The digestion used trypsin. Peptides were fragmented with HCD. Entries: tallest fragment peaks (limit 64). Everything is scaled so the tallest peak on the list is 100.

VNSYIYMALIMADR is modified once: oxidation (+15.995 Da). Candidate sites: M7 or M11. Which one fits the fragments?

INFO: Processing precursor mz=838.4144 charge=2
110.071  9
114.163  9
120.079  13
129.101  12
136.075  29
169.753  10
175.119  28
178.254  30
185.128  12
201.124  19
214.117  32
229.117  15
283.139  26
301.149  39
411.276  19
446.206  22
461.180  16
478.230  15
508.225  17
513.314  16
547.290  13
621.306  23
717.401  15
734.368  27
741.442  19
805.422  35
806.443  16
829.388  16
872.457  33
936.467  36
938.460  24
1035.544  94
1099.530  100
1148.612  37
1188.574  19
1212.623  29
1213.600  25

y4 at 508.225, y5 at 621.306 and y7 at 805.422 will fit M11 but will not fit M7. Site = M11; peptide = VNSYIYMALIM(+15.99)ADR.

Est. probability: 99%
Ions assigned: 175.119 y1, 508.225 y4, 621.306 y5, 805.422 y7, 936.467 y8, 1099.530 y9, 1212.623 y10, 214.117 b2, 301.149 b3, 1148.612 y10-64, 283.139 b3-18, 446.206 b4-18, 185.128 AL internal, 478.230 NSYI internal, 136.075 imm Y